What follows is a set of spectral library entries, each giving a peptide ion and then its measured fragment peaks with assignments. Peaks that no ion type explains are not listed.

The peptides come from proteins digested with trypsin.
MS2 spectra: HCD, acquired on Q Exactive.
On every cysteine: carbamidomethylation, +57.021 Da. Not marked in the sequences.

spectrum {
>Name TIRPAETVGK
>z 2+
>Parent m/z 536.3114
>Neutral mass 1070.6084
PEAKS
84.081 ... 27 (imm K-17)
86.098 ... 1 (imm L/I)
101.108 ... 3 (imm K)
112.087 ... 2 (imm R-17)
129.102 ... 34 (y1-18)
130.086 ... 15 (y1-17)
141.102 ... 3 (internal PA-28)
147.113 ... 32 (y1)
169.097 ... 2 (internal PA)
186.123 ... 22 (y2-18)
187.108 ... 6 (y2-17)
187.144 ... 11 (a2)
204.134 ... 100 (y2)
215.139 ... 6 (b2)
303.202 ... 10 (y3)
371.240 ... 11 (b3)
376.209 ... 3 (b7-18^2+)
385.214 ... 3 (b7^2+)
399.190 ... 2 (internal PAET)
404.249 ... 10 (y4)
527.305 ... 8 (parent-18^2+)
668.370 ... 16 (b6)
701.378 ... 15 (y7)
741.424 ... 2 (a7)
751.408 ... 9 (b7-18)
769.421 ... 27 (b7)
840.490 ... 27 (a8)
868.487 ... 38 (b8)
925.506 ... 22 (b9)
}
Certainty: very strong, 99%

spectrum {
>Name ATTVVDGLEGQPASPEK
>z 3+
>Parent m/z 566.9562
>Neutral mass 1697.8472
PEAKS
129.102 ... 11 (y1-18)
130.086 ... 5 (y1-17)
145.097 ... 8 (a2)
147.113 ... 8 (y1)
155.081 ... 3 (b2-18)
173.092 ... 9 (b2)
256.129 ... 21 (b3-18)
258.144 ... 5 (y2-18)
272.123 ... 3 (internal VDG)
286.140 ... 7 (internal DGL)
297.119 ... 9 (internal EGQ-18)
300.156 ... 3 (internal GLE)
314.668 ... 25 (y6^2+)
315.130 ... 6 (internal EGQ)
355.197 ... 15 (b4-18)
357.177 ... 3 (internal GLEG)
369.692 ... 2 (y7-18^2+)
373.208 ... 35 (b4)
415.181 ... 6 (internal DGLE)
442.228 ... 2 (y4-18)
460.240 ... 17 (y4)
482.225 ... 5 (internal PASPE)
531.278 ... 8 (y5)
610.324 ... 3 (y6-18)
626.318 ... 3 (b7-18)
628.329 ... 100 (y6)
757.409 ... 2 (b8)
796.389 ... 5 (y8-17)
813.408 ... 17 (y8)
942.454 ... 10 (y9)
}
Certainty: very strong, 99%

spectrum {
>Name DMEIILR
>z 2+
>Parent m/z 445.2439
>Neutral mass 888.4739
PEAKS
86.097 ... 14 (imm L/I)
88.040 ... 6 (a1)
102.055 ... 5 (imm E)
104.053 ... 8 (imm M)
175.119 ... 26 (y1)
215.138 ... 1 (internal EI-28)
219.080 ... 100 (a2)
229.064 ... 7 (b2-18)
233.095 ... 1 (internal ME-28)
243.133 ... 3 (internal EI)
247.075 ... 30 (b2)
261.090 ... 4 (internal ME)
271.176 ... 6 (y2-17)
288.203 ... 15 (y2)
338.206 ... 1 (internal EII-18)
356.217 ... 1 (internal EII)
376.116 ... 14 (b3)
384.259 ... 3 (y3-17)
401.287 ... 33 (y3)
489.199 ... 1 (b4)
514.371 ... 48 (y4)
625.404 ... 10 (y5-18)
643.413 ... 76 (y5)
}
Certainty: very strong, 99%